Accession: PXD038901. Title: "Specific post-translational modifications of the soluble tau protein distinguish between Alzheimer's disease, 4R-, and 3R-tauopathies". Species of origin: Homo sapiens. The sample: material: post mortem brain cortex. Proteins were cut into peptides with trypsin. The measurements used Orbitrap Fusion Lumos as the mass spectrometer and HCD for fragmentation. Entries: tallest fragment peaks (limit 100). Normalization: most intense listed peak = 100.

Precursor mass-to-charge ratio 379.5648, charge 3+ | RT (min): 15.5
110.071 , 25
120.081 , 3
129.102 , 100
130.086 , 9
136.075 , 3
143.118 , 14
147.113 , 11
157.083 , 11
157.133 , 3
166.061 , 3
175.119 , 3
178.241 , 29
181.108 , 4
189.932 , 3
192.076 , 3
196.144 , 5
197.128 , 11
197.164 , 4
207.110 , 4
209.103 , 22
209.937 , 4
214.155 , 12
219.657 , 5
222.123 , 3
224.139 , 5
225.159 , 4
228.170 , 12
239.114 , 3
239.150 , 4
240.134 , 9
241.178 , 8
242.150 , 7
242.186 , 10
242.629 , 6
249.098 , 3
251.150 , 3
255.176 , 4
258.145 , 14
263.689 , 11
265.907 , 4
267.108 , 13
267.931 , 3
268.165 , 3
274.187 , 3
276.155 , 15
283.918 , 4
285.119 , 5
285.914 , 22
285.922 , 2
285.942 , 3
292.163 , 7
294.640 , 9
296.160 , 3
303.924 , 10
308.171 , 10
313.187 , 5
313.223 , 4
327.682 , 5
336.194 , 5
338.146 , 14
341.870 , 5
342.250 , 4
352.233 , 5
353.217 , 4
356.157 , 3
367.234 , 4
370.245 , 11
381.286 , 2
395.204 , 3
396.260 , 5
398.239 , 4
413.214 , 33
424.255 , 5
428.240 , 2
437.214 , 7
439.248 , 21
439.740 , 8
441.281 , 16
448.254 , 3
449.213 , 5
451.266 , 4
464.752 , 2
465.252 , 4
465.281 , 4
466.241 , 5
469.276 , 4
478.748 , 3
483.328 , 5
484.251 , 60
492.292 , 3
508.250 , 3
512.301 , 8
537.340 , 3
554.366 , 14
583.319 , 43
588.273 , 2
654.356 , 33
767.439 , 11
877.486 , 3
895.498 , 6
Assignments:
129.102: y1-H2O
484.251: y4
583.319: y5
654.356: y6
413.214: y3
110.071: imm H
209.103: int. AH
439.248: y8-H2O++
441.281: int. KQLA
276.155: y2
338.146: int. AHE
258.145: y2-H2O
554.366: b5
267.108: int. HE
214.155: int. QL-CO
147.113: y1
767.439: y7
370.245: b3
308.171: int. VAH
242.186: b2
130.086: y1-NH3
512.301: y9++
439.740: y8-NH3++
437.214: int. VAHE
242.150: int. QL
292.163: y5++
242.629: y4++
895.498: y8
483.328: b4
313.187: int. QLA
341.870: y9+++
327.682: y6++
466.241: y4-H2O
352.233: b3-H2O
207.110: y3++
181.108: int. AH-CO
353.217: b3-NH3
225.159: b2-NH3
342.250: a3
395.204: y3-H2O
877.486: y8-H2O
249.098: int. HE-H2O
448.254: y8++
537.340: b5-NH3
239.114: int. HE-CO
Likeliest peptide: LKQLAVAHEK
Estimated confidence: near certain, 99%
Modifications: none; Formula: C51H89N15O14; Precursor mass error: +1.1 ppm; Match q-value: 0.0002; Protein's organism: Homo sapiens; Neutral mass: 1135.673 Da